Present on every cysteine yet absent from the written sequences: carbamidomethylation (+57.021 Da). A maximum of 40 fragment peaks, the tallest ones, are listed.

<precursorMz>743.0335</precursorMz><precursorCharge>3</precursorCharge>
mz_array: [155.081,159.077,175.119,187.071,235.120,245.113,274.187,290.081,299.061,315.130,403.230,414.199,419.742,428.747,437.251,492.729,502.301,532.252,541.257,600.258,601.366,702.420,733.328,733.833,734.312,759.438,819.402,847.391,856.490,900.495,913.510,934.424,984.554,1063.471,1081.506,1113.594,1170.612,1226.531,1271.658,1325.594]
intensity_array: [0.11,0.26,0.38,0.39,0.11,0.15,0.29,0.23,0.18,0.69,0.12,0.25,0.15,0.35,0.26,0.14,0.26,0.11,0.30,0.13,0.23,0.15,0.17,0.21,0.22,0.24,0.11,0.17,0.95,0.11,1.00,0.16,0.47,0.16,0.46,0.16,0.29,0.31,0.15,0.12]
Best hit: DAQVGESPATTGEAGPGTVVEVR
Confidence in the match: 99%
Elemental formula: C92H151N27O37
Theoretical neutral mass: 2226.0764 Da
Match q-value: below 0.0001
Taxon: Frankia alni
Peaks accounted for: 155.08 = GP internal, 159.08 = a2, 175.12 = y1, 187.07 = b2, 274.19 = y2, 315.13 = b3, 403.23 = y3, 414.20 = b4, 419.74 = y8-H2O++, 428.75 = y8++, 502.30 = y4, 600.26 = b6, 601.37 = y5, 702.42 = y6, 759.44 = y7, 856.49 = y8, 913.51 = y9, 984.55 = y10, 1113.59 = y11, 1170.61 = y12, 1271.66 = y13

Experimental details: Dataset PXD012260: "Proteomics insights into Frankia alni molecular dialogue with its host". Derived from Frankia alni ACN14a. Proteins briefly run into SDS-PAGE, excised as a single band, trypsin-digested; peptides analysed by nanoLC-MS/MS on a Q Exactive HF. The peptides come from proteins digested with trypsin.